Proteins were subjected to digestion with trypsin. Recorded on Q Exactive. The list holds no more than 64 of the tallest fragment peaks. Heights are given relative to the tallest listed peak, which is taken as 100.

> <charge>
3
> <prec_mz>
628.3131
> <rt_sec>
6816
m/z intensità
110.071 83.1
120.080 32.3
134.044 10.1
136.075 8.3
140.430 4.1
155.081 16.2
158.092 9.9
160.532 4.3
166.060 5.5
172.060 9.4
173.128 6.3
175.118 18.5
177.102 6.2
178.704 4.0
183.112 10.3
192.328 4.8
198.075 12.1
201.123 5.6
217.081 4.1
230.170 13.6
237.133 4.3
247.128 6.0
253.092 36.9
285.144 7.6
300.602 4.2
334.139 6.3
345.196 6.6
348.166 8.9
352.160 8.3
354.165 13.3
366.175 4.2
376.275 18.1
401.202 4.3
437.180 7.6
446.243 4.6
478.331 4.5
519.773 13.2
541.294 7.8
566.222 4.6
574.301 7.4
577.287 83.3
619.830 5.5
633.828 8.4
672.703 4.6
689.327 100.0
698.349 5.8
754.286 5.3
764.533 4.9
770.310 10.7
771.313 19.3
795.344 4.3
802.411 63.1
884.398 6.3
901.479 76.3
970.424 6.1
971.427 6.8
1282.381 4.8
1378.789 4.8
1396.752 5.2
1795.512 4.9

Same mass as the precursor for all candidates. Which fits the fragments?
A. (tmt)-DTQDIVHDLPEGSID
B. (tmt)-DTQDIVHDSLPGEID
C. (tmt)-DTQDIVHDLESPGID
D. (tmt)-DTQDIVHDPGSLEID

The answer is C. Matching the b and y ions to the spectrum gives 11 for A, 10 for B, 13 for C and 10 for D.

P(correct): 0.99
What each peak is: {"y1 +D": 134.044, "y2 +I": 247.128, "y4 +PG": 401.202, "b1 +(tmt)-D": 345.196, "b2 +T": 446.243, "b3 +Q": 574.301, "b4 +D": 689.327, "b5 +I": 802.411, "b6 +V": 901.479, "b7^2+ +H": 519.773, "b8^2+ +D": 577.287, "b9^2+ +L": 633.828, "b10^2+ +E": 698.349, "PG internal": 155.081, "ES internal": 217.081, "VH internal": 237.133, "HD internal": 253.092, "VHD internal": 352.160, "HDL internal": 366.175, "imm H": 110.071, "intact tag": 230.170}